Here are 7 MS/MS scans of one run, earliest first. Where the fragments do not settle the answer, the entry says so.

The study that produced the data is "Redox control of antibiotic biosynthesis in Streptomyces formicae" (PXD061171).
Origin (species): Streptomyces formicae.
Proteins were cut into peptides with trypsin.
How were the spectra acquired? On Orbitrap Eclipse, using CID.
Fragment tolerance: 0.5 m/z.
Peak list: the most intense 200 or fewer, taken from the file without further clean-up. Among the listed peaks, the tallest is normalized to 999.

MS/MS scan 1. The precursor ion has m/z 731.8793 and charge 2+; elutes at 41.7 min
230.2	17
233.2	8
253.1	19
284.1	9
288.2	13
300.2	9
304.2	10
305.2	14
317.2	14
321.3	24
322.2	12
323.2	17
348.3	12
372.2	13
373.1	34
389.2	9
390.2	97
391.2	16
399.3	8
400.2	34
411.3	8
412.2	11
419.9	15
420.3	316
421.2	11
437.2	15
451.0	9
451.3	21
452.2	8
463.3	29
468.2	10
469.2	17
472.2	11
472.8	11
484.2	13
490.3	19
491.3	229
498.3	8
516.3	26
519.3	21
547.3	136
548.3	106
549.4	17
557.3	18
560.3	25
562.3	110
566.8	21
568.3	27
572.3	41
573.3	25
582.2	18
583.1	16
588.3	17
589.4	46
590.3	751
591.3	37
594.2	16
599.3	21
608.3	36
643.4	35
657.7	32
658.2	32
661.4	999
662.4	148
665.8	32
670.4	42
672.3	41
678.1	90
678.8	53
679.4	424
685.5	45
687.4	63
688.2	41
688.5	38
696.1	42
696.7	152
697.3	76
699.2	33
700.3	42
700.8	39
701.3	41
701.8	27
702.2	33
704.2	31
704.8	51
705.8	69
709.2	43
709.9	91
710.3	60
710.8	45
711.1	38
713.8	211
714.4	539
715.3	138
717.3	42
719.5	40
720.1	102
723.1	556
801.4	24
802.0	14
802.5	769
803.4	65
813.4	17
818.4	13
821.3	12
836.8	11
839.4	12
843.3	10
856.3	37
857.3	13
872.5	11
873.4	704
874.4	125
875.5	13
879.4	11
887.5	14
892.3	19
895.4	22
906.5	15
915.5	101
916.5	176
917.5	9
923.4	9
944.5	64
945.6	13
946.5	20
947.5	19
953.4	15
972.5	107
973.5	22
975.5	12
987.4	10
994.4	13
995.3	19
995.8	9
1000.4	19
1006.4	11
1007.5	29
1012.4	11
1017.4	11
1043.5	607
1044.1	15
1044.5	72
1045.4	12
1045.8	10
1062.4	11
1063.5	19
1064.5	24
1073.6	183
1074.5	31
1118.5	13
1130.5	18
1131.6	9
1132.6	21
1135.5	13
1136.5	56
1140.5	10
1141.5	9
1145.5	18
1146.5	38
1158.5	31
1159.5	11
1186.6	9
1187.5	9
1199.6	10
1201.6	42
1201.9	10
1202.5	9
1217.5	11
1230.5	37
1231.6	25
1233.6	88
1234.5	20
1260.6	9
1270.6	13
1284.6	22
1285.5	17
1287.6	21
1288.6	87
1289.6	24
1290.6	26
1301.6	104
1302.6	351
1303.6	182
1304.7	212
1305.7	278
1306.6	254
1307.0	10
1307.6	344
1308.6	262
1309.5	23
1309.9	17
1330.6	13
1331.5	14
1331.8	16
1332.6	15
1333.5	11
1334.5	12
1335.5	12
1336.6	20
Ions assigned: 390.2: y3, 391.2: y3 iso1, 420.3: b1, 421.2: b1 iso1, 463.3: a2, 491.3: b2, 519.3: y4, 562.3: a3, 590.3: y5 or b3, 643.4: y6-18, 661.4: y6, 662.4: y6 iso1, 670.4: b4-17, 687.4: b4, 723.1: precursor-18^2+, 802.5: b5, 803.4: b5 iso1, 873.4: y8, 874.4: y8 iso1, 944.5: b7, 945.6: b7 iso1, 972.5: y9, 973.5: y9 iso1, 1043.5: y10, 1073.6: b8, 1074.5: b8 iso1, 1201.6: b9, 1288.6: b10, 1289.6: b10 iso1
Top hit: (+304.21)-N(+0.98)AVPDAAEQSR
Certainty: very high, 99%
Modified residues: a TMTpro tag on the N-terminus and deamidation on N1 | Molecular formula: C54[13C]7H100N16[15N]2O23 | Calculated mass: 1461.7384 Da | Bond coverage: 9 of 10 | Taxon: Streptomyces formicae | Residues whose order the peaks leave open: none

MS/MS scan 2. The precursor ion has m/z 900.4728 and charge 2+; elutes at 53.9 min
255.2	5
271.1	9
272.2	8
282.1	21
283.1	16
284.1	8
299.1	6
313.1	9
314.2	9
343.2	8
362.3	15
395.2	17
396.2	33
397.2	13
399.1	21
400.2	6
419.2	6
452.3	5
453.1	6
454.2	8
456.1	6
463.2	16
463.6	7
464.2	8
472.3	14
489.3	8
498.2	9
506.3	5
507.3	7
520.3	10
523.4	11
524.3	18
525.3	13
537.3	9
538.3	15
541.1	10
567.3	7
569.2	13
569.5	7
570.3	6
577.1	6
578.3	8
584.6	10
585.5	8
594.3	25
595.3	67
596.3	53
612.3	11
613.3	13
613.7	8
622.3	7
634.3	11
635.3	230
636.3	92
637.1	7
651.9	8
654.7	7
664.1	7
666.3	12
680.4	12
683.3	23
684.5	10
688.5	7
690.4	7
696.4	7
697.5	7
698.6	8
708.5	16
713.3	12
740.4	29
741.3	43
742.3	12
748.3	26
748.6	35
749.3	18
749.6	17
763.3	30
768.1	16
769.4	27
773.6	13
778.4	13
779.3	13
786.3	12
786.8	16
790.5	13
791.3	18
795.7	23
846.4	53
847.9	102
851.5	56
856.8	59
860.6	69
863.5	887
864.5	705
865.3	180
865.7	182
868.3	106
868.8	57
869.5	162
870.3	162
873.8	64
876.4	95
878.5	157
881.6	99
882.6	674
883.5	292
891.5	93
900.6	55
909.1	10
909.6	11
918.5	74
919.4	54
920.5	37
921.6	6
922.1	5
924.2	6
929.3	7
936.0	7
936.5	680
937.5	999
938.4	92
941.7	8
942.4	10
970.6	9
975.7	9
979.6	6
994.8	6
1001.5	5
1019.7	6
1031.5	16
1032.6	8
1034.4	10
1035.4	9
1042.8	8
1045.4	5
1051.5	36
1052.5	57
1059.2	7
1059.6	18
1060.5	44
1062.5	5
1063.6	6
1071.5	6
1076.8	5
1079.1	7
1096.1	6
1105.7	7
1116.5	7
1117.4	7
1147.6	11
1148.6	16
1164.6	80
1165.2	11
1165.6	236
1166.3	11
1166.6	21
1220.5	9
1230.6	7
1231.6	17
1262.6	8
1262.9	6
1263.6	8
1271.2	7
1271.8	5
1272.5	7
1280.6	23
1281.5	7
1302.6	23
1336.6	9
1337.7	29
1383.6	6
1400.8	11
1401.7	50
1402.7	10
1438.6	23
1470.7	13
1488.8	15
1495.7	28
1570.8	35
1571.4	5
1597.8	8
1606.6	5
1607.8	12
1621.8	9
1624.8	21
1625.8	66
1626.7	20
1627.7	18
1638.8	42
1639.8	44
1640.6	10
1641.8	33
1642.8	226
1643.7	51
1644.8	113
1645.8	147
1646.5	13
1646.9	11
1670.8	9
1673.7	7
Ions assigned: 399.1: y3, 400.2: y3 iso1, 635.3: b4, 636.3: b4 iso1, 741.3: y7, 742.3: y7 iso1, 748.6: b5, 863.5: b6, 891.5: precursor-18^2+, 937.5: y9, 938.4: y9 iso1, 1052.5: y10, 1165.6: y11, 1280.6: y12, 1281.5: y12 iso1, 1302.6: b11, 1337.7: y13, 1401.7: b12, 1402.7: b12 iso1, 1438.6: y14, 1625.8: b14, 1626.7: b14 iso1
Top hit: (+304.21)-GTGDLDPVGN(+0.98)AVSHR
Certainty: high, 90%
Modified residues: a TMTpro tag on the N-terminus and deamidation on N10 | Molecular formula: C69[13C]7H123N21[15N]2O27 | Calculated mass: 1798.9134 Da | Bond coverage: 10 of 14 | Taxon: Streptomyces formicae | Residues whose order the peaks leave open: P7-V8, G9-A11, S13-H14

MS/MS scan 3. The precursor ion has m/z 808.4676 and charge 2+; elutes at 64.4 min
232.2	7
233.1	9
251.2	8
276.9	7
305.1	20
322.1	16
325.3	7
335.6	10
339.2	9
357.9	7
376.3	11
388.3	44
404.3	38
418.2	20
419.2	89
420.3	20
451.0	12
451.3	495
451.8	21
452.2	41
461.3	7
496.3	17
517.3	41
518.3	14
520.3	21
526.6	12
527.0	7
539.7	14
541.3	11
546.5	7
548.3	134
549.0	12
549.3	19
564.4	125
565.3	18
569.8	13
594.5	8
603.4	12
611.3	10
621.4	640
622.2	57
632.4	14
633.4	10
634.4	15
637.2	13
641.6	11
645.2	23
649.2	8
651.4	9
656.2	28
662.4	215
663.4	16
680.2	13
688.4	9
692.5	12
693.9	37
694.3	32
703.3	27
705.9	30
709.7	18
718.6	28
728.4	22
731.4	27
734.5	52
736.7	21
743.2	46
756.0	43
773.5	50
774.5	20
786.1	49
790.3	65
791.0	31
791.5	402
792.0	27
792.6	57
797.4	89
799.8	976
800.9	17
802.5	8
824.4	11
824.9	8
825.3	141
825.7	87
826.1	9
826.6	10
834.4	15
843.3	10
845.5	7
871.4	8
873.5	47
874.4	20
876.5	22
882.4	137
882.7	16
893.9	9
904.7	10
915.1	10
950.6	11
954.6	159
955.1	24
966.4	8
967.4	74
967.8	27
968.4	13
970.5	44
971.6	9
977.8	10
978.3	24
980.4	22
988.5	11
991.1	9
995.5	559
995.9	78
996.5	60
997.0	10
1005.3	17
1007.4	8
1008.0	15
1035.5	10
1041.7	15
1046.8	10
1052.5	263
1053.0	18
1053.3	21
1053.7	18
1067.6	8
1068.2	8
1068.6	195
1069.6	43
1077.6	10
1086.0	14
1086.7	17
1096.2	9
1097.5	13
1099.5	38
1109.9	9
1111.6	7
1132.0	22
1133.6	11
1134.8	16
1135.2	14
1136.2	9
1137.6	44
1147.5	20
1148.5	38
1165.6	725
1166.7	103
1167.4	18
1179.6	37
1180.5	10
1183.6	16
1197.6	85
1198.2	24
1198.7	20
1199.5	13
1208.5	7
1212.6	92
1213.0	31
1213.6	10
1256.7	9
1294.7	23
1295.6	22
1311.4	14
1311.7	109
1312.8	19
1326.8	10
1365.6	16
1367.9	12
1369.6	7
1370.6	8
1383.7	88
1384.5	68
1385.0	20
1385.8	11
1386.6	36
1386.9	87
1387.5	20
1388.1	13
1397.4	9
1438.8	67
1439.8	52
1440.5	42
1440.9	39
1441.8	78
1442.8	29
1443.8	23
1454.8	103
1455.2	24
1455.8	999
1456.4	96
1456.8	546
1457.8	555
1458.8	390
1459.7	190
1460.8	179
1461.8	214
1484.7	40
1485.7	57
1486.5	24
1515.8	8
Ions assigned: 419.2: b1, 420.3: b1 iso1, 451.3: y1, 520.3: a2, 548.3: b2, 564.4: y2, 565.3: y2 iso1, 621.4: y3, 622.2: y3 iso1, 645.2: b3-17, 662.4: b3, 663.4: b3 iso1, 734.5: y4, 773.5: y5-18, 791.5: y5, 797.4: a4, 799.8: precursor-18^2+, 825.3: b4, 882.4: b5, 954.6: y6, 967.4: a6, 995.5: b6, 1052.5: b7, 1068.6: y7, 1069.6: y7 iso1, 1137.6: a8, 1148.5: b8-17, 1165.6: b8, 1166.7: b8 iso1, 1179.6: y8-18, 1180.5: y8-18 iso1, 1197.6: y8
Top hit: (+304.21)-NENYGIGIK(+304.21)
Certainty: very high, 99%
Modified residues: a TMTpro tag on the N-terminus and a TMTpro tag on K9 | Molecular formula: C60[13C]14H120N14[15N]4O21 | Calculated mass: 1614.9227 Da | Bond coverage: 8 of 8 | Taxon: Streptomyces formicae | Residues whose order the peaks leave open: none

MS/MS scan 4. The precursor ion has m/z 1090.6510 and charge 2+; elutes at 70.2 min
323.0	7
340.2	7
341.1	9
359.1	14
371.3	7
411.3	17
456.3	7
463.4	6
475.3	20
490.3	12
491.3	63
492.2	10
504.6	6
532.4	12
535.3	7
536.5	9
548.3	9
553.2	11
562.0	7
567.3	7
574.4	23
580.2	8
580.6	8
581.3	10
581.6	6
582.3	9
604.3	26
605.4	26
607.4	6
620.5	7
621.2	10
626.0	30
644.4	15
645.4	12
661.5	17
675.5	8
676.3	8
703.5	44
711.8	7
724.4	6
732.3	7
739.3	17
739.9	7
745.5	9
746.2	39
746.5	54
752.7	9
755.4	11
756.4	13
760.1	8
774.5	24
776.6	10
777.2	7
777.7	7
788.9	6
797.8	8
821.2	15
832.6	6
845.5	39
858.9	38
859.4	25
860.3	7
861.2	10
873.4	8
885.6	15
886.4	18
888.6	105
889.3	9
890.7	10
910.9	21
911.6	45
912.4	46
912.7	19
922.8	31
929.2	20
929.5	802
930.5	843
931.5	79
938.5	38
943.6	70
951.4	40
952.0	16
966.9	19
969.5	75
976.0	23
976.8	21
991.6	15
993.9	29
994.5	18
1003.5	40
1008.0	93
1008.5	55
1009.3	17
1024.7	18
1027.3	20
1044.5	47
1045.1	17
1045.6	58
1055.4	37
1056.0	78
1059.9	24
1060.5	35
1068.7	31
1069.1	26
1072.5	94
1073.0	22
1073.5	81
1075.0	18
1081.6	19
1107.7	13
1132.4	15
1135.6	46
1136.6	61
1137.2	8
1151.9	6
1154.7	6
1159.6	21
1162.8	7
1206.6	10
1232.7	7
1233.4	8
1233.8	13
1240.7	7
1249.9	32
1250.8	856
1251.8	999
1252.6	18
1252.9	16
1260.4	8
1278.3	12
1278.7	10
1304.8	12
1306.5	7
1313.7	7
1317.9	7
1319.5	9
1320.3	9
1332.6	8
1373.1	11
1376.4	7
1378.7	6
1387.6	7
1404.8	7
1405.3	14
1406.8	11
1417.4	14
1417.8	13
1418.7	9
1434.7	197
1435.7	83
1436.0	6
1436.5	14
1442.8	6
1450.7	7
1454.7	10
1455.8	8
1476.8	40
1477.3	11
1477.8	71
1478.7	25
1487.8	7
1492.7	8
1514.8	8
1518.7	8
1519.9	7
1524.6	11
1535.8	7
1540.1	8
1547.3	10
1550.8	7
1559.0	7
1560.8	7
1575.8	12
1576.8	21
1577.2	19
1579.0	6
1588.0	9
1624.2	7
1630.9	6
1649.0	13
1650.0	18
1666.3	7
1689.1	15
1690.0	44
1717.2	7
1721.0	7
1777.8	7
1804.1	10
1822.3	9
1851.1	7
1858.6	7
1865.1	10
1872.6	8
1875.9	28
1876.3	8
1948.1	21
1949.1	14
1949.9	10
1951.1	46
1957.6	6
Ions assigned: 491.3: b2, 492.2: b2 iso1, 604.3: b3, 703.5: b4, 911.6: y9-18, 912.4: y9-17, 929.5: y9, 1044.5: y10, 1135.6: b5, 1250.8: b6, 1434.7: b8, 1435.7: b8 iso1, 1476.8: y11
Top hit: (+304.21)-GEIVK(+304.21)DPSTIATAIR isolated at M+1
Certainty: very high, 99%
Modified residues: a TMTpro tag on the N-terminus and a TMTpro tag on K5 | Molecular formula: C84[13C]14H169N21[15N]4O29 | Calculated mass: 2178.2869 Da | Bond coverage: 6 of 14 | Taxon: Streptomyces formicae | Residues whose order the peaks leave open: G1-E2, P7-S8, T9-R15

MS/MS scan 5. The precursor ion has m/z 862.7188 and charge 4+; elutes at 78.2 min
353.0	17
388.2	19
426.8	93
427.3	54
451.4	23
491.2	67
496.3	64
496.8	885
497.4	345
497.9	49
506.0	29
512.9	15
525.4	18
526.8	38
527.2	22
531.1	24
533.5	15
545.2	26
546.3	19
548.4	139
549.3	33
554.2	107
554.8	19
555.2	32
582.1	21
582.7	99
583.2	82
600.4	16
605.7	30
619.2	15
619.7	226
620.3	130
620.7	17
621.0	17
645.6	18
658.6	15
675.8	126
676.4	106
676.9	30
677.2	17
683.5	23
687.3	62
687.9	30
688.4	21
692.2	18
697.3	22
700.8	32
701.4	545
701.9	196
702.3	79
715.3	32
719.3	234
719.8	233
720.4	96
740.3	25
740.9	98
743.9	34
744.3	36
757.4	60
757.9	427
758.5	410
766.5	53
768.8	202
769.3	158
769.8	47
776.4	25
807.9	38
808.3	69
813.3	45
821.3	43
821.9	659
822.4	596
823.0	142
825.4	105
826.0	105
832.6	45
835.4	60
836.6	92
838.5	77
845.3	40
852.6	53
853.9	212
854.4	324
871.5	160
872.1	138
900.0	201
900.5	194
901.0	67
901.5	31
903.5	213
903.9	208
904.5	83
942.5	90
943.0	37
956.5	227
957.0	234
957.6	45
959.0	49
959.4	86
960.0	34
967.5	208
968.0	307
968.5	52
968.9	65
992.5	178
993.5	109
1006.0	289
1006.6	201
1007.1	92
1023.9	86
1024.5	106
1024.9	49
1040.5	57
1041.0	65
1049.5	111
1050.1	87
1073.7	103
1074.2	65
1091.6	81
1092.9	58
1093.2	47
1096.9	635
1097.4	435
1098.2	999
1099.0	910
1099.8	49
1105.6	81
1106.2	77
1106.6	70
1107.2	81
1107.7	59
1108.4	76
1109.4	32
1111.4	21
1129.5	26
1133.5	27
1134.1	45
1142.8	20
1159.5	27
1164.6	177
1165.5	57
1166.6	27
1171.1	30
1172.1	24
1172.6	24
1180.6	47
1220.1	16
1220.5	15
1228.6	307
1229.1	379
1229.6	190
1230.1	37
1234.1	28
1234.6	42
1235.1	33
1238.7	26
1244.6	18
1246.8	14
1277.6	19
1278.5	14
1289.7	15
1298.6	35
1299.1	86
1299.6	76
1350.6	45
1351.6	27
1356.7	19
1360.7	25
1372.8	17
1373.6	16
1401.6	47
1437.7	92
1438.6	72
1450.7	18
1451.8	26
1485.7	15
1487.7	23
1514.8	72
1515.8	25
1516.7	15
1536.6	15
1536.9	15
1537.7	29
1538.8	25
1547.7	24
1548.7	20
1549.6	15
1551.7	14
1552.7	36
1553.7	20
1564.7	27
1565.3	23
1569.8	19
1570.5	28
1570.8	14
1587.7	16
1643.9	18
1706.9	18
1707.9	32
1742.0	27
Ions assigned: 426.8: b2^2+, 451.4: y1, 496.8: y6^2+, 548.4: y2, 549.3: y2 iso1, 554.2: y7^2+, 582.7: y8^2+, 675.8: y9^2+, 701.4: b7^2+, 719.3: y10^2+, 757.9: b8^2+, 768.8: y11^2+, 821.9: b9^2+, 825.4: y12^2+, 852.6: b2, 854.4: y13^2+, 871.5: b10^2+, 900.0: b11^2+, 903.5: y14^2+, 957.0: b12^2+, 968.0: y15^2+, 992.5: y6, 993.5: y6 iso1, 1006.0: b13^2+, 1023.9: y16^2+, 1049.5: b14^2+, 1091.6: b5-18, 1105.6: y17^2+, 1164.6: y8, 1165.5: y8 iso1, 1229.1: b17^2+, 1238.7: b6, 1299.1: y21^2+, 1350.6: y9, 1351.6: y9 iso1, 1401.6: b7, 1437.7: y10, 1438.6: y10 iso1, 1514.8: b8, 1515.8: b8 iso1, 1742.0: b10
Top hit: (+304.21)-K(+304.21)DEAGEYIQVGIVSWGN(+0.98)GC(+57.02)ARPK(+304.21)
Certainty: very high, 98%
Modified residues: a TMTpro tag on the N-terminus, a TMTpro tag on K1, deamidation on N17, carbamidomethylation on C19 and a TMTpro tag on K23 | Molecular formula: C134[13C]21H246N34[15N]6O45S | Calculated mass: 3446.8438 Da | Bond coverage: 15 of 22 | Taxon: Streptomyces formicae | Residues whose order the peaks leave open: K1-D2, E3-E6, G18-R21

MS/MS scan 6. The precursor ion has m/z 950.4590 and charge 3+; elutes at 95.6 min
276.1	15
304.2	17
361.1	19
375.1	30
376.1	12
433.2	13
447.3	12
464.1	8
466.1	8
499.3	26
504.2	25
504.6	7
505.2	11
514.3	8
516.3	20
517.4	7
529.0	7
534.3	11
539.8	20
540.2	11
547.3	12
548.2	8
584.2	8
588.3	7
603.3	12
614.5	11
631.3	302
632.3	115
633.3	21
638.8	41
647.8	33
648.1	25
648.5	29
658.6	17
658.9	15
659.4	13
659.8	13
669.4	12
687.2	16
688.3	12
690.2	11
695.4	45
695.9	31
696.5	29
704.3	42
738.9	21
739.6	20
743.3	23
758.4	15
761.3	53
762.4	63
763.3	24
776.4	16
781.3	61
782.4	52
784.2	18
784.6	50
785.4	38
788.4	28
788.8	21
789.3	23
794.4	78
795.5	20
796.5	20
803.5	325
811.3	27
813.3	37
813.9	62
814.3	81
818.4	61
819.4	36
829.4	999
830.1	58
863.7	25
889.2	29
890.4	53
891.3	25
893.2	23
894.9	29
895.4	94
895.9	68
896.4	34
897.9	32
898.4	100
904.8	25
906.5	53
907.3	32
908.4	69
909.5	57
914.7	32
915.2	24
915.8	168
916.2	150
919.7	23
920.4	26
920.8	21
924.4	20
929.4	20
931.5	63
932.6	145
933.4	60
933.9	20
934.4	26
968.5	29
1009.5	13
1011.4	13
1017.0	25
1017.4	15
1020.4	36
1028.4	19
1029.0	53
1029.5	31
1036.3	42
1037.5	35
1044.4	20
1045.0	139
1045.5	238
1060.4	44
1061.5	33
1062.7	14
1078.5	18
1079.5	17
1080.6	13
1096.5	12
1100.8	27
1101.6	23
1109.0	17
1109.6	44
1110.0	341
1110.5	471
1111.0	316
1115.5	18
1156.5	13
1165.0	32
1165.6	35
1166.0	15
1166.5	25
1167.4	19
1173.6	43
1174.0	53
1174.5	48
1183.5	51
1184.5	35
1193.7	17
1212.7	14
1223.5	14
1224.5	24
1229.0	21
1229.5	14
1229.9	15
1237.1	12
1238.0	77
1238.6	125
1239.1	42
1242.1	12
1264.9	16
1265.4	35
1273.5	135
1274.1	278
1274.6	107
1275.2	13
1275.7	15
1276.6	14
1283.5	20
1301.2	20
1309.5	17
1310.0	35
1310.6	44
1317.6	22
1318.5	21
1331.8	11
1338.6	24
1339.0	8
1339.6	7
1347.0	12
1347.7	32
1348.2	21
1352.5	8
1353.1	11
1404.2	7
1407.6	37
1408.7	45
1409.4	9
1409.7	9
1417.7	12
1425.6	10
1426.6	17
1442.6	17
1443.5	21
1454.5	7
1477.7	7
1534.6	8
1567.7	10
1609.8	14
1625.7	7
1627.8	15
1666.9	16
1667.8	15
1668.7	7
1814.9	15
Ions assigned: 631.3: y7, 794.4: y8, 795.5: y8 iso1, 818.4: b6, 819.4: b6 iso1, 890.4: y9-18, 898.4: b14-18^2+, 908.4: y9, 931.5: b7, 1109.6: y20^2+, 1110.5: b17^2+, 1173.6: y22^2+, 1183.5: y11, 1184.5: y11 iso1, 1274.1: b21^2+
Top hit: (+304.21)-QAGAGELFDTLC(+57.02)VFQNYPSSGAGR
Certainty: high, 90%
Modified residues: a TMTpro tag on the N-terminus and carbamidomethylation on C12 | Molecular formula: C118[13C]7H190N32[15N]2O40S | Calculated mass: 2848.3775 Da | Bond coverage: 9 of 23 | Taxon: Streptomyces formicae | Residues whose order the peaks leave open: Q1-A2, G3-A4, G5-E6, F8-V13, F14-Q15, P18-G21, A22-R24

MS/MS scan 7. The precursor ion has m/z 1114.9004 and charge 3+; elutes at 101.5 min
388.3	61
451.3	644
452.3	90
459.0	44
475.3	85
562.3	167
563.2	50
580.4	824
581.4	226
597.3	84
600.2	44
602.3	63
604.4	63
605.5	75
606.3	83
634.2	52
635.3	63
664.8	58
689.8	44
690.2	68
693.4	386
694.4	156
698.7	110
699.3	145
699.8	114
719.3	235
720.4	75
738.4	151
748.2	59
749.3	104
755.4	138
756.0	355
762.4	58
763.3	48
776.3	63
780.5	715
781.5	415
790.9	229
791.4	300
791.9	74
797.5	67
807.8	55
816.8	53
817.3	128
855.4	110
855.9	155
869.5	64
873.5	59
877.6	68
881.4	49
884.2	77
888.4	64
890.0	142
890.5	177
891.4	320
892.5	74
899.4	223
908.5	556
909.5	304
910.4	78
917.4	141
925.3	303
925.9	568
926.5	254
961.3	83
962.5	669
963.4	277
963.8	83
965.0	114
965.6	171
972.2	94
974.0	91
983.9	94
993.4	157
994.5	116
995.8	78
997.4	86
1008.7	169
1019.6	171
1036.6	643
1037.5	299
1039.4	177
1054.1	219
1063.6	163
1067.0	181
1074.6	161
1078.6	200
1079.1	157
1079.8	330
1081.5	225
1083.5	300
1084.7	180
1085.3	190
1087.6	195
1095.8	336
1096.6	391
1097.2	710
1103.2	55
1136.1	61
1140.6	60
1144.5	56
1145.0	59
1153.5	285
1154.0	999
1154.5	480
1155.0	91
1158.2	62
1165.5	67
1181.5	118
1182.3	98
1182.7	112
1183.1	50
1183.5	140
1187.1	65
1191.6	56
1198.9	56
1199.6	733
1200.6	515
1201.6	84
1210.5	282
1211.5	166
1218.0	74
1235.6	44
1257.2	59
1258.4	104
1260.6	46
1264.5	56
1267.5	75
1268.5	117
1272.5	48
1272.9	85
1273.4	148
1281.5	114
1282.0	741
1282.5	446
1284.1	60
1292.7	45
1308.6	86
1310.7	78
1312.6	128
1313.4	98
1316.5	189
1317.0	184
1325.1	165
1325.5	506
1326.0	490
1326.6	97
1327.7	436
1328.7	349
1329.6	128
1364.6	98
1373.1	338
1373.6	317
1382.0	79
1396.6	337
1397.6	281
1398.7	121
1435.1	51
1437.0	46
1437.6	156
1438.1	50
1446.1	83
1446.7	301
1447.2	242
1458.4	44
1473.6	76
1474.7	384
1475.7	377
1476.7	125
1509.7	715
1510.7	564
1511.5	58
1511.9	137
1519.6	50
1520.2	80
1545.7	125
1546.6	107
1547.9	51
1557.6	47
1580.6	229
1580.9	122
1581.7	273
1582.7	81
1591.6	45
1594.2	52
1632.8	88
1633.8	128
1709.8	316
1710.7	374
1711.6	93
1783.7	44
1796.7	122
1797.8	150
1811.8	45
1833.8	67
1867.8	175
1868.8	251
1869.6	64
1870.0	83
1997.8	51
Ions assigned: 451.3: y1, 452.3: y1 iso1, 475.3: b2, 562.3: y2-18, 563.2: y2-18 iso1, 580.4: y2, 581.4: y2 iso1, 604.4: b3, 693.4: y3, 694.4: y3 iso1, 719.3: b4, 720.4: b4 iso1, 762.4: y4-18, 776.3: b5, 780.5: y4, 781.5: y4 iso1, 790.9: b12^2+, 855.9: b13^2+, 881.4: y12^2+, 890.0: b14-18^2+, 899.4: b14^2+, 908.5: y5, 909.5: y5 iso1, 917.4: y13^2+, 962.5: b6, 963.4: b6 iso1, 974.0: y14^2+, 1036.6: y6, 1037.5: y6 iso1, 1067.0: y16^2+, 1144.5: b18-18^2+, 1154.0: b18^2+, 1181.5: y18-18^2+ or y7-18, 1199.6: y7, 1200.6: y7 iso1, 1210.5: b8, 1211.5: b8 iso1, 1267.5: b9, 1272.5: b20-18^2+, 1282.0: b20^2+, 1310.7: y8-17, 1312.6: y20^2+, 1325.5: b21^2+, 1327.7: y8, 1328.7: y8 iso1, 1396.6: b10, 1397.6: b10 iso1, 1446.7: b23^2+, 1474.7: y9, 1475.7: y9 iso1, 1509.7: b11, 1510.7: b11 iso1, 1545.7: y10, 1546.6: y10 iso1, 1632.8: y11, 1709.8: b13, 1710.7: b13 iso1, 1796.7: b14, 1797.8: b14 iso1, 1867.8: b15
Top hit: (+304.21)-GIEDGWFTGEIAESAFQYQQSLEK(+304.21) isolated at M+1
Certainty: moderate, 75%
Close rivals: (+304.21)-GIEDGWFTGEIAESAFQ(+0.98)YQQSLEK(+304.21) (very low, 25%)
Deamidation and a 13C precursor both add about 1 Da.
Taxon: Streptomyces formicae